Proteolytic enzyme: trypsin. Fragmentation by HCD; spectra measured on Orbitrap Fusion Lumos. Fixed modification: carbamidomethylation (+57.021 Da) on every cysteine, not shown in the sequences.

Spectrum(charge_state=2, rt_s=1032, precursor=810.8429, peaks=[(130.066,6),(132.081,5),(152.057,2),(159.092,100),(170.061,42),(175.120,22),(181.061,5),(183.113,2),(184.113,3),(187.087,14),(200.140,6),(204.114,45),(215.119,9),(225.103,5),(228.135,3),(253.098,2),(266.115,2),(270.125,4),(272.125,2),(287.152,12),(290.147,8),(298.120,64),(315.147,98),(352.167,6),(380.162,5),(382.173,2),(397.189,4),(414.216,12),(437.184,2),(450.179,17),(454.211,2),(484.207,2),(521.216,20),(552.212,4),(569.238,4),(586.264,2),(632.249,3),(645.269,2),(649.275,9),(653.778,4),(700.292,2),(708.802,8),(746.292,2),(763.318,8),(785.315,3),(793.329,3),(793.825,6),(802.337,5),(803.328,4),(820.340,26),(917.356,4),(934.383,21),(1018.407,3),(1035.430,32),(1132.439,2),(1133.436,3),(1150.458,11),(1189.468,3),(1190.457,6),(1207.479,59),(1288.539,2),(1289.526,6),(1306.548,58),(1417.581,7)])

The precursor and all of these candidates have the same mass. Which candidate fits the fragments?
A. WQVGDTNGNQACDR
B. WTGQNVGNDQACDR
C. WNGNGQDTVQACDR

Candidate A, WQVGDTNGNQACDR.

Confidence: 99%
Identified fragments:
y1 175.120
y2 290.147
y3 450.179
y4 521.216
y5 649.275
y6 763.318
y7 820.340
y8 934.383
y9 1035.430
y10 1150.458
y11 1207.479
y12 1306.548
y12^2 653.778
b2 315.147
b3 414.216
b5 586.264
y5-17 632.249
y6-17 746.292
y8-17 917.356
y9-17 1018.407
y10-18 1132.439
y10-17 1133.436
y11-18 1189.468
y11-17 1190.457
y12-18 1288.539
y12-17 1289.526
y12-17^2 645.269
y13-17 1417.581
y13-18^2 708.802
b2-17 298.120
b3-17 397.189
b4-17 454.211
b5-17 569.238
a2 287.152
precursor-17^2 802.337
QV-28 internal 200.140
QV internal 228.135
VGD internal 272.125
W immonium 159.092